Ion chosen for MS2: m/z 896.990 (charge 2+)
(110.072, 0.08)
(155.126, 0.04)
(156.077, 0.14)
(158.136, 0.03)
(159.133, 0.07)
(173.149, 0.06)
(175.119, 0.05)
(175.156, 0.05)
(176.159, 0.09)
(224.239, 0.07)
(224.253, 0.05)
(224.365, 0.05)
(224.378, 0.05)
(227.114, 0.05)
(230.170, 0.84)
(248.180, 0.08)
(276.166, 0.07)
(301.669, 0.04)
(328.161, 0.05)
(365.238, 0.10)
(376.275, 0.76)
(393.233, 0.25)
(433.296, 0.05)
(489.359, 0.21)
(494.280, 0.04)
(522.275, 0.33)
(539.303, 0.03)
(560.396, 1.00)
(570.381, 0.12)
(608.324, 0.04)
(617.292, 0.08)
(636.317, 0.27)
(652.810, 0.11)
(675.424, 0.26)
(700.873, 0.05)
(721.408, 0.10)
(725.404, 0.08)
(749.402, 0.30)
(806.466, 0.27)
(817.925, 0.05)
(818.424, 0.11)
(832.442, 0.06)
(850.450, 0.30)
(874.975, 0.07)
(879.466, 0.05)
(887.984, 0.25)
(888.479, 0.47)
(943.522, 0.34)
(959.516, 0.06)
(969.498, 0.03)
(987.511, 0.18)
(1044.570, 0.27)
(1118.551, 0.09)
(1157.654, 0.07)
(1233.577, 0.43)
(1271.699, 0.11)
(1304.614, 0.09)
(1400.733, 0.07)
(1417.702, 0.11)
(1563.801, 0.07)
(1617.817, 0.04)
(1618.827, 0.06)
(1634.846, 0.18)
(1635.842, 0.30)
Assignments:
376.275,y1 +K(tmt)
489.359,y2 +L
560.396,y3 +A
675.424,y4 +D
806.466,y5 +M
943.522,y6 +H
1044.570,y7 +T
1157.654,y8 +L
1271.699,y9 +N
1400.733,y10 +E
700.873,y10++
393.233,b1 +(tmt)-Y
522.275,b2 +E
636.317,b3 +N
749.402,b4 +L
850.450,b5 +T
987.511,b6 +H
1118.551,b7 +M
1233.577,b8 +D
617.292,b8++
1304.614,b9 +A
652.810,b9++
1417.702,b10 +L
832.442,b5-H2O
969.498,b6-H2O
365.238,a1
494.280,a2
608.324,a3
721.408,a4
959.516,a6
887.984,precursor-H2O++
888.479,precursor-NH3++
110.072,imm(H)
230.170,whole tag
Peptide call: (tmt)-YENLTHMDALK(tmt), very high
Chemical formula: C74[13C]8H131N17[15N]2O23S
Backbone bonds with an ion: 10 of 10
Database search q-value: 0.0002
Source protein: Uridylate kinase (pyrH, A0ABX6NEZ3)
Residues: 181-191
Protein's organism: Oceanidesulfovibrio marinus
Neutral mass: 1791.965 Da
Residues the ladder does not order: none

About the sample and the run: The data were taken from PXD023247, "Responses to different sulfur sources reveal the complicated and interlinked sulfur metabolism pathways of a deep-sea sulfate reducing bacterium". The sample material stems from Oceanidesulfovibrio marinus. Proteins were subjected to digestion with trypsin. Fragmentation was carried out by HCD, with Q Exactive Plus as the instrument.